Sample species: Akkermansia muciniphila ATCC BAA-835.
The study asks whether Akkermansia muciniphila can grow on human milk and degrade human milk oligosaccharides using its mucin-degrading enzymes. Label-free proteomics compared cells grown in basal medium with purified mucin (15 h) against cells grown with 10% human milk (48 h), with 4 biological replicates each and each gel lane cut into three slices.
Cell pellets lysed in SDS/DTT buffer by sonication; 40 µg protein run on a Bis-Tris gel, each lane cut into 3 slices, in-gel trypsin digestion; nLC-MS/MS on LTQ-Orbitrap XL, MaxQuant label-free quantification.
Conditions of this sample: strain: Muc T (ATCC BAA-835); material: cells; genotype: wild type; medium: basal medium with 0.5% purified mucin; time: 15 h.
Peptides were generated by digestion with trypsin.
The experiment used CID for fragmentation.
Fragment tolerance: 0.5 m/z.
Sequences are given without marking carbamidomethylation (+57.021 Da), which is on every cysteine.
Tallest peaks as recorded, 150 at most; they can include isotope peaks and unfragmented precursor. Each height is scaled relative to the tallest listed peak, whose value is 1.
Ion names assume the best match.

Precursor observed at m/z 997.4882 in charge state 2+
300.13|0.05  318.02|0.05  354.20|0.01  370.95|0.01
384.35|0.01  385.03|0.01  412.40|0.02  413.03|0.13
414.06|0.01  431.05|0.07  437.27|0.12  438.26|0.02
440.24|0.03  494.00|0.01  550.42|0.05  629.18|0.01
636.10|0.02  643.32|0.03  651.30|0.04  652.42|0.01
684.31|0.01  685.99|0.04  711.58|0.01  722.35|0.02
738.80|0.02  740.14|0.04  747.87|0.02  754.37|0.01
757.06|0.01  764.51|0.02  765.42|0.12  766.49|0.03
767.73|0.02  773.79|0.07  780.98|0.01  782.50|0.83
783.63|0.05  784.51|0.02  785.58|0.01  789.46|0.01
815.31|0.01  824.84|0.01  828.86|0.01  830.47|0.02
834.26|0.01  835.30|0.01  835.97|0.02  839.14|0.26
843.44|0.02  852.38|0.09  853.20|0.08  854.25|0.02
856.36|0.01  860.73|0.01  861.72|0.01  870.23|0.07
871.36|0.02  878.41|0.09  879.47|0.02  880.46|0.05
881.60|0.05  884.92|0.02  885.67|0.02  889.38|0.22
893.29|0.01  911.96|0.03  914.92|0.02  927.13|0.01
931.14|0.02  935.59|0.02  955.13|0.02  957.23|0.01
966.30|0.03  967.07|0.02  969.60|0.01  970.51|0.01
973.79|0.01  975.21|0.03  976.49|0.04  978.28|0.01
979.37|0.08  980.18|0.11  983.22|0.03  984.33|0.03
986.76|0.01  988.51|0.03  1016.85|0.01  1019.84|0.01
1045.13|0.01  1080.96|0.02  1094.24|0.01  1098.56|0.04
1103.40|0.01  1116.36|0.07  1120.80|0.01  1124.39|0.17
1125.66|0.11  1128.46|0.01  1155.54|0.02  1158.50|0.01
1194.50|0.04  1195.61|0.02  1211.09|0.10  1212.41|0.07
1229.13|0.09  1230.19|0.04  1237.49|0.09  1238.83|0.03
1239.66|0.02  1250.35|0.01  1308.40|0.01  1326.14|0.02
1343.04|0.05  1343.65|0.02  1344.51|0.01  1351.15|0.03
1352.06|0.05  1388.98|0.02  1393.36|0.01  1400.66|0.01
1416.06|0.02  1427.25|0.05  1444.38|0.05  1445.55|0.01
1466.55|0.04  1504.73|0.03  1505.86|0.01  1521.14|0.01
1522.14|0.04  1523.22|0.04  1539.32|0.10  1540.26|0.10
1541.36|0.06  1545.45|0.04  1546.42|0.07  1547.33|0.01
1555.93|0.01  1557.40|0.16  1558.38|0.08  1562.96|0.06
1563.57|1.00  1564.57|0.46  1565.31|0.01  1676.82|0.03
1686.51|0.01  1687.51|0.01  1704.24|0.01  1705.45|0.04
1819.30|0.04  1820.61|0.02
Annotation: y(3) 437.27, y(5) 651.30, y(6) 765.42, y(7) 878.41, y(9) 1124.39, y(10) 1237.49, y(12) 1466.55, y(13) 1563.57, y(13)++ 782.50, y(14)++ 839.14, y(15)++ 889.38, b(3) 318.02, b(4) 431.05, b(6) 643.32, b(8) 870.23, b(10) 1116.36, b(13) 1444.38, b(14) 1557.40, y(8)-H2O 975.21, y(8)-NH3 976.49, b(3)-H2O 300.13, b(4)-H2O 413.03, b(7)-NH3 740.14, b(8)-H2O 852.38, b(9)-H2O 983.22, b(9)-NH3 984.33, b(11)-NH3 1212.41, precursor-H2O++ 988.51, b(4)-H2O isotope 414.06, y(3) isotope 438.26, y(5) isotope 652.42, y(6) isotope 766.49, b(8) isotope 871.36, y(7) isotope 879.47, b(13) isotope 1445.55, b(14) isotope 1558.38, y(13) isotope 1564.57
First choice: SETLPDNLMDLNTIFDR 90%
Modifications: none
Chemical formula: C85H136N22O31S
Monoisotopic mass: 1992.9463 Da
Explained intensity: 60%
Cleavages seen: 12 of 16
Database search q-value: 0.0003
Protein match: Uncharacterized protein (Amuc_0495, B2UNW3)
Residues: 239-255
Neutral mass: 1992.962 Da
Residues whose order the peaks leave open: S1-E2, M9-D10, F15-R17